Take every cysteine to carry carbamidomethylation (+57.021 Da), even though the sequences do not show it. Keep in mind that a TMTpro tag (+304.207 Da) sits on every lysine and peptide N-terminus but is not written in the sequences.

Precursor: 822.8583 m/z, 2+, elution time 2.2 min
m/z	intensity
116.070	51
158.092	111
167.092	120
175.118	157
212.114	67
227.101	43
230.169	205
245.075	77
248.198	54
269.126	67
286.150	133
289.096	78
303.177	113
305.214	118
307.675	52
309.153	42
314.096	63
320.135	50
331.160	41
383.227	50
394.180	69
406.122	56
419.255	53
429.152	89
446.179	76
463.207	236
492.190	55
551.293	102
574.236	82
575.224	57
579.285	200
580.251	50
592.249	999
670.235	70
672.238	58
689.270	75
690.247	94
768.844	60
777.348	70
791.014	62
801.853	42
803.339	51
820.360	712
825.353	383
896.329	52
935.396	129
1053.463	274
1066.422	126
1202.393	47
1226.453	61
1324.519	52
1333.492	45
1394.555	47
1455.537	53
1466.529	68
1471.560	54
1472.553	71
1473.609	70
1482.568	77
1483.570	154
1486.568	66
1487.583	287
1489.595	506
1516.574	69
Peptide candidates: {"NCMDIDECQR": "99%"}
Modifications: only the fixed ones | Molecular formula: C57[13C]7H106N18[15N]2O24S3 | Calculated mass: 1643.7027 Da | Precursor error: -0.4 ppm | Explained intensity: 58% | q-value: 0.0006 | Taxon: Homo sapiens | Order not shown by the fragments: I5-D6
Ion assignments: y4 (592.249) | y6 (820.360) | b4 (825.353) | b6 (1053.463) | y3 (463.207) | b2 (579.285) | y1 (175.118) | y2-NH3 (286.150) | y7 (935.396) | y8 (1066.422) | tag ion (305.214) | y2 (303.177) | y1-NH3 (158.092) | a2 (551.293) | y5-NH3 (690.247) | y4-H2O (574.236) | int(CQ) (289.096) | int(DE) (245.075) | y3-NH3 (446.179) | y5-H2O (689.270) | y9 (1226.453) | y4-NH3 (575.224) | b1 (419.255) | b8-H2O (1324.519) | y6-NH3 (803.339)

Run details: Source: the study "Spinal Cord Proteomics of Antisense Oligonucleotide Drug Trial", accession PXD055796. The sample originates from Homo sapiens. Sample details: run type: fraction series; material: spinal cord tissue; extract: high-pH reversed-phase peptide fraction; fraction: 24. The proteins underwent trypsin digestion. Instrument: Orbitrap Astral, HCD.